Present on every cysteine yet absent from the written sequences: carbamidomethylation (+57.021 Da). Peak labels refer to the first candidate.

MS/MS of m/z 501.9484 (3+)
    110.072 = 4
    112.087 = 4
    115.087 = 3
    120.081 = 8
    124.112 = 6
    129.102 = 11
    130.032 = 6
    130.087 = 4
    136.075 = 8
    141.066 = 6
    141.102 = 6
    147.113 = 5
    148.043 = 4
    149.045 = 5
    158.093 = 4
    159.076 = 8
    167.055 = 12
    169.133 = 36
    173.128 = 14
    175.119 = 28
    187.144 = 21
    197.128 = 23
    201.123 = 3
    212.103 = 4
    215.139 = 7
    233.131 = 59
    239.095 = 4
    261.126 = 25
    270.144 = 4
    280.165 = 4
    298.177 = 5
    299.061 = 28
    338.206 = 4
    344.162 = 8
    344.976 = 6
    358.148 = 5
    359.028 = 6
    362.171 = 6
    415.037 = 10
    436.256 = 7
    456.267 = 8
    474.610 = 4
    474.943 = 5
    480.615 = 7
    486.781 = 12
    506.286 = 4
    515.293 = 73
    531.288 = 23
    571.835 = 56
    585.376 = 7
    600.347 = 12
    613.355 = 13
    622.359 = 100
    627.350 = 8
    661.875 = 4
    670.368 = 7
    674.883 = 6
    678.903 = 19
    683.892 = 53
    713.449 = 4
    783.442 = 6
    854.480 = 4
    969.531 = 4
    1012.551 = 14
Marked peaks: y1 +R (175.12); y5 (531.29); y8++ +ALR (436.26); y9++ +T (486.78); y10++ +G (515.29); y11++ +I (571.84); y12++ +T (622.36); y13++ +L (678.90); b2 +M[Oxidation]L (261.13); b3 +T (362.17); y1-NH3 (158.09); y6-NH3 (670.37); y7-NH3 (783.44); y8-NH3 (854.48); y10-NH3 (1012.55); y10-H2O++ (506.29); y12-H2O++ (613.36); b2-CH4SO (197.13); b3-CH4SO (298.18); b3-H2O (344.16); a2 (233.13); p-CH4SO+++ (480.62); int(GT-H2O) (141.07); int(GT) (159.08); int(LT-CO) (187.14); int(LT) (215.14); immonium R-NH3 (112.09)
ID: M[Oxidation]LTIGTALRPSATR (confidence 0.99)
Modifications: oxidation on M1
Elemental formula: C63H114N20O20S
Monoisotopic mass: 1502.8239 Da
Mass error: -0.3 ppm
Backbone bonds with an ion: 8 of 13
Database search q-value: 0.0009
Residues the ladder does not order: A7-R9, P10-T13

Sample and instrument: Proteins were subjected to digestion with trypsin. Acquisition details: instrument Q Exactive, fragmentation HCD.